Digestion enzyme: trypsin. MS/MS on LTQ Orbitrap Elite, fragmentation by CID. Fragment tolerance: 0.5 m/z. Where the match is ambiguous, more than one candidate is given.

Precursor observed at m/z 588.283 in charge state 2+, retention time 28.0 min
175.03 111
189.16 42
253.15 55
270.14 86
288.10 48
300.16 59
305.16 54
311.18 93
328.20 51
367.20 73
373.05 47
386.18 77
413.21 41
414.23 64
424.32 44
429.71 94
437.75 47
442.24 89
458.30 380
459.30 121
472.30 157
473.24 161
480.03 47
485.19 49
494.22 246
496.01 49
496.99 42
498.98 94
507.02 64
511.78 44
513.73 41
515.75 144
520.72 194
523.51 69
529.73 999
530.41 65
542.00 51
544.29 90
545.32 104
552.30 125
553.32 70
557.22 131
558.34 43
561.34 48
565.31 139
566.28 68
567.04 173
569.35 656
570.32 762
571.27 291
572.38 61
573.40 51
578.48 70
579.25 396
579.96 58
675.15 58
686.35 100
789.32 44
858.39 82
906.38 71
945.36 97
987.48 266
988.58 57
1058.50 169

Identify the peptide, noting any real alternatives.
IRTGEEGDEAV
Estimated confidence: near certain, 99%

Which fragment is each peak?
189.16 is y2 | 253.15 is b2-NH3 | 270.14 is b2 | 300.16 is y3-H2O | 429.71 is b8 2+ | 472.30 is y5-H2O | 494.22 is b9 2+ | 529.73 is b10 2+ | 557.22 is b5 | 558.34 is b5 M+1 | 579.25 is prec-H2O 2+ | 686.35 is b6 | 858.39 is b8 | 906.38 is y9 | 987.48 is b9 | 988.58 is b9 M+1 | 1058.50 is b10

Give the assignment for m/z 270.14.
The peak at m/z 270.14 comes from b2, that is, the first 2 residues (IR), charge 1+.